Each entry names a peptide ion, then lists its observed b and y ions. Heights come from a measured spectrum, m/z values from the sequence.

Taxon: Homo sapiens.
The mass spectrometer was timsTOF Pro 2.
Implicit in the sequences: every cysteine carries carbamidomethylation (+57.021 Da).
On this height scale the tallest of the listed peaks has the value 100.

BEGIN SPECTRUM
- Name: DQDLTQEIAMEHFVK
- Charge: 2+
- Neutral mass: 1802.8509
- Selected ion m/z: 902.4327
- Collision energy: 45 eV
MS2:
359.120 ... 100 = b3
393.250 ... 38 = y3
472.204 ... 41 = b4
530.309 ... 37 = y4
573.251 ... 40 = b5
659.351 ... 32 = y5
701.310 ... 40 = b6
790.392 ... 79 = y6
830.353 ... 31 = b7
861.429 ... 71 = y7
974.513 ... 48 = y8
1014.474 ... 16 = b9
1103.555 ... 23 = y9
1231.614 ... 18 = y10
1332.662 ... 16 = y11
END SPECTRUM

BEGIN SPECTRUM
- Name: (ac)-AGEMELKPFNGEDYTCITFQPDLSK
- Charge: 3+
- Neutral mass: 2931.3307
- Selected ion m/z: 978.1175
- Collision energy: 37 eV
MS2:
559.309 ... 100 = y5
580.276 ... 66 = b10++
604.803 ... 54 = y10++
687.367 ... 38 = y6
834.436 ... 37 = y7
862.877 ... 50 = b15++
935.483 ... 29 = y8
942.893 ... 32 = b16++
999.435 ... 57 = b17++
1048.567 ... 66 = y9
1049.958 ... 64 = b18++
1066.486 ... 91 = y18++
1187.522 ... 61 = b20++
1208.598 ... 71 = y10
1293.562 ... 50 = b22++
1309.646 ... 48 = y11
1460.636 ... 41 = b13
END SPECTRUM

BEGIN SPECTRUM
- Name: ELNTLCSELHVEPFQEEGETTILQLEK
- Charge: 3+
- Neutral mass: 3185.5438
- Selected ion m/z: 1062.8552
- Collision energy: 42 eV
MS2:
276.155 ... 58 = y2
357.177 ... 46 = b3
389.239 ... 47 = y3
458.225 ... 85 = b4
517.298 ... 53 = y4
566.316 ... 57 = y10++
571.309 ... 36 = b5
630.382 ... 72 = y5
630.838 ... 72 = y11++
713.338 ... 54 = b12++
731.339 ... 29 = b6
743.466 ... 46 = y6
759.388 ... 74 = y13++
818.371 ... 37 = b7
835.398 ... 53 = b14++
844.514 ... 56 = y7
881.449 ... 100 = y15++
945.562 ... 33 = y8
945.970 ... 28 = y16++
947.414 ... 28 = b8
963.949 ... 39 = b16++
1028.470 ... 87 = b17++
1060.498 ... 59 = b9
1074.604 ... 30 = y9
1121.502 ... 57 = b19++
1131.626 ... 64 = y10
1172.026 ... 30 = b20++
1222.550 ... 32 = b21++
1228.613 ... 47 = y21++
1260.668 ... 19 = y11
1296.625 ... 5 = b11
1308.629 ... 62 = y22++
1335.634 ... 76 = b23++
1365.171 ... 63 = y23++
1389.711 ... 53 = y12
1425.668 ... 34 = b12
1669.789 ... 30 = b14
END SPECTRUM

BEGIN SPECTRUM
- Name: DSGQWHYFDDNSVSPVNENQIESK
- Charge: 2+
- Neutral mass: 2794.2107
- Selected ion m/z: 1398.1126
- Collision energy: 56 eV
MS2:
476.271 ... 77 = y4
711.284 ... 64 = b6
718.373 ... 31 = y6
847.416 ... 23 = y7
874.348 ... 28 = b7
1021.416 ... 50 = b8
1136.443 ... 14 = b9
1157.580 ... 100 = y10
1251.470 ... 39 = b10
END SPECTRUM

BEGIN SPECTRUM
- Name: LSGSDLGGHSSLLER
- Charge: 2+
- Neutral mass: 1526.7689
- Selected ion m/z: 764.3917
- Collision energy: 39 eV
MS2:
573.288 ... 86 = b6
704.394 ... 100 = y6
824.390 ... 44 = b9
841.453 ... 86 = y7
898.474 ... 100 = y8
955.496 ... 40 = y9
1068.580 ... 66 = y10
1224.622 ... 51 = b13
END SPECTRUM

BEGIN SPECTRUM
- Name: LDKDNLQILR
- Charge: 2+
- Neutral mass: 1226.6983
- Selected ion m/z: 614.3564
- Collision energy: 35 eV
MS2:
288.203 ... 100 = y2
472.240 ... 89 = b4
529.346 ... 72 = y4
586.283 ... 59 = b5
642.430 ... 46 = y5
756.473 ... 59 = y6
871.500 ... 37 = y7
999.595 ... 38 = y8
1114.621 ... 34 = y9
END SPECTRUM